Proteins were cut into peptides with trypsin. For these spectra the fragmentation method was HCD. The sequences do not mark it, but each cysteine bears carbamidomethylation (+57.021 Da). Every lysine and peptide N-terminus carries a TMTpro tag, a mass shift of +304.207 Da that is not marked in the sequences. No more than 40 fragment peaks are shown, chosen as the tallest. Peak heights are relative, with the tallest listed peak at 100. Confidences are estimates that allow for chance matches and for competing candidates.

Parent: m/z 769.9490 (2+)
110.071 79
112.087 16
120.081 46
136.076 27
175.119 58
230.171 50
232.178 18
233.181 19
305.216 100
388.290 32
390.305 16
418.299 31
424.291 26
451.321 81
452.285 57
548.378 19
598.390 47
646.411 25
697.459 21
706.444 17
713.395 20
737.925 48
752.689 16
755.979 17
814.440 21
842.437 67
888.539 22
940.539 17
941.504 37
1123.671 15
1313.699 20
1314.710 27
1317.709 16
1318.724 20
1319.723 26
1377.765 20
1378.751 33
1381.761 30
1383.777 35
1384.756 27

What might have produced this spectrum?
FFNEVFK 99%

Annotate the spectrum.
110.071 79 unassigned
112.087 16 unassigned
120.081 46 F immonium
136.076 27 unassigned
175.119 58 unassigned
230.171 50 unassigned
232.178 18 unassigned
233.181 19 unassigned
305.216 100 whole tag
388.290 32 unassigned
390.305 16 unassigned
418.299 31 unassigned
424.291 26 a1
451.321 81 y1
452.285 57 b1
548.378 19 unassigned
598.390 47 y2
646.411 25 unassigned
697.459 21 y3
706.444 17 unassigned
713.395 20 b3
737.925 48 unassigned
752.689 16 unassigned
755.979 17 unassigned
814.440 21 a4
842.437 67 b4
888.539 22 unassigned
940.539 17 y5
941.504 37 b5
1123.671 15 unassigned
1313.699 20 unassigned
1314.710 27 unassigned
1317.709 16 unassigned
1318.724 20 unassigned
1319.723 26 unassigned
1377.765 20 unassigned
1378.751 33 unassigned
1381.761 30 unassigned
1383.777 35 unassigned
1384.756 27 unassigned

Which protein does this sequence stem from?
Carnitine O-palmitoyltransferase 2, mitochondrial (CPT2, P23786), residues 383 to 389.

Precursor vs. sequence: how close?
The computed m/z is 769.9468; the error is therefore +2.9 ppm.

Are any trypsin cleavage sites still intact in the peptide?
There are none.